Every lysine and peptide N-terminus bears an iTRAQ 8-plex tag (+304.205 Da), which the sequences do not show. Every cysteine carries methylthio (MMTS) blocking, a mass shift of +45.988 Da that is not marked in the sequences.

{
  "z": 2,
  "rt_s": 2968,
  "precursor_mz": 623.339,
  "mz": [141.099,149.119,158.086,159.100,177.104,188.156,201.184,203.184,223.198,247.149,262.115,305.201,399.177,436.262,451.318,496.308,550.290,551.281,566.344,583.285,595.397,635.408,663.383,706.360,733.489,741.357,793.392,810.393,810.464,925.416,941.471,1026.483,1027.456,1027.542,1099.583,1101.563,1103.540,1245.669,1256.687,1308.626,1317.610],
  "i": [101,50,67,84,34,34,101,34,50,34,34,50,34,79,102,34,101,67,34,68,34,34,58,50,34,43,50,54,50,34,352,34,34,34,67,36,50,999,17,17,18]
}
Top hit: MNIFGGFR [very likely]
PTMs: only the fixed ones
Elemental formula: C50[13C]7H88N15[15N]O13S
Intensity explained: 41%
Cleavages seen: 4 of 7
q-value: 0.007
Source protein: Mitochondrial adenyl nucleotide antiporter SLC25A24 (SLC25A24, Q6NUK1)
Species: Homo sapiens
Measured neutral mass: 1244.663 Da
Residues whose order the peaks leave open: G5-R8
Peaks accounted for: 436.262 = b1, 550.290 = b2, 663.383 = b3, 810.464 = b4, 793.392 = y7-NH3, 1245.669 = parent

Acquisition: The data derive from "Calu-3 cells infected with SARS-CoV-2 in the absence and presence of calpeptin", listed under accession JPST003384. Sampled organism(s): Homo sapiens. Conditions of this sample: strain: Calu-3; material: cells. Digest: trypsin. The experiment used TripleTOF 5600 as its mass spectrometer.